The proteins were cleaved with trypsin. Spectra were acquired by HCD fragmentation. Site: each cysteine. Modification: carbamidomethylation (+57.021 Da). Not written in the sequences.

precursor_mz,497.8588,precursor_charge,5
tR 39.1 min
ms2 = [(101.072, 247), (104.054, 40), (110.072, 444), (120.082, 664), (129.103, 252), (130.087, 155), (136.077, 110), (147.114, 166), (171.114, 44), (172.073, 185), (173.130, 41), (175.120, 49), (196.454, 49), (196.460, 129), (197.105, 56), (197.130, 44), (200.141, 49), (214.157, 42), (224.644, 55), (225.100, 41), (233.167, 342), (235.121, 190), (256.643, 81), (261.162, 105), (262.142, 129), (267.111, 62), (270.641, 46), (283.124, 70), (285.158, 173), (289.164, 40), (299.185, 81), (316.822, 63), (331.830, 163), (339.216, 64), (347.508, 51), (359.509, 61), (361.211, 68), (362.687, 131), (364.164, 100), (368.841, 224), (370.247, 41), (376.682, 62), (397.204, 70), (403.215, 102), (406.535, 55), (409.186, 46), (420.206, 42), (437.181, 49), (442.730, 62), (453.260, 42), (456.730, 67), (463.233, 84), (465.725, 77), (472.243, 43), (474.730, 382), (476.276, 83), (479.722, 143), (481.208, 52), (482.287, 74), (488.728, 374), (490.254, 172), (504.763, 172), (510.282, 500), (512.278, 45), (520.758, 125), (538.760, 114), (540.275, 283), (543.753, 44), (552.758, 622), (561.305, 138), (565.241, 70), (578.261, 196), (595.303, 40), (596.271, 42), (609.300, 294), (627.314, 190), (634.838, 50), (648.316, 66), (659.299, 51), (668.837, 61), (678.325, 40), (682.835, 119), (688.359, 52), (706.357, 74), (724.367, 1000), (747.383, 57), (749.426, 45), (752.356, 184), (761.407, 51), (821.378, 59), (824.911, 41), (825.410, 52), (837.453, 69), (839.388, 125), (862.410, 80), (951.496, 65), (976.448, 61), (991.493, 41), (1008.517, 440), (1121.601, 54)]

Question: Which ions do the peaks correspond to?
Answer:
147.114  y1 +K
262.142  y2 +D
361.211  y3 +V
490.254  y4 +E
627.314  y5 +H
724.367  y6 +P
362.687  y6(2+)
837.453  y7 +L
951.496  y8 +N
1008.517  y9 +G
504.763  y9(2+)
1121.601  y10 +I
561.305  y10(2+)
634.838  y11(2+) +F
403.215  b3 +M[Oxidation]VR
540.275  b4 +H
270.641  b4(2+)
752.356  b6 +PD
376.682  b6(2+)
839.388  b7 +S
976.448  b8 +H
488.728  b8(2+)
552.758  b9(2+) +Q
368.841  b9(3+)
609.300  b10(2+) +L
406.535  b10(3+)
682.835  b11(2+) +F
824.911  b14(2+) +IGN
129.103  y1-18
130.087  y1-17
472.243  y4-18
706.357  y6-18
991.493  y9-17
339.216  b3-64
476.276  b4-64
688.359  b6-64
821.378  b7-18
479.722  b8-18(2+)
543.753  b9-18(2+)
512.278  a4
171.114  int(IG)
172.073  int(GN)
197.105  int(SH-28)
225.100  int(SH)
233.167  int(LF-28)
235.121  int(HP)
261.162  int(LF)
267.111  int(HE)
285.158  int(IGN)
364.164  int(PHE)
437.181  int(HPDS)
463.233  int(PHEV)
481.208  int(HEVD)
565.241  int(PDSHQ)
578.261  int(PHEVD)
678.325  int(PDSHQL)
101.072  imm(Q)
104.054  imm(M)
110.072  imm(H)
120.082  imm(F)
825.410  b14(2+) M+1

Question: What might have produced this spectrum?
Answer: M[Oxidation]VRHPDSHQLFIGNLPHEVDK
Estimated probability: 99%

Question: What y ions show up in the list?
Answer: y1, y2, y3, y4, y5, y6, y7, y8, y9, y10 and y11.

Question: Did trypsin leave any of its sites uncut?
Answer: Cleavage did not occur after R3; the total is 1.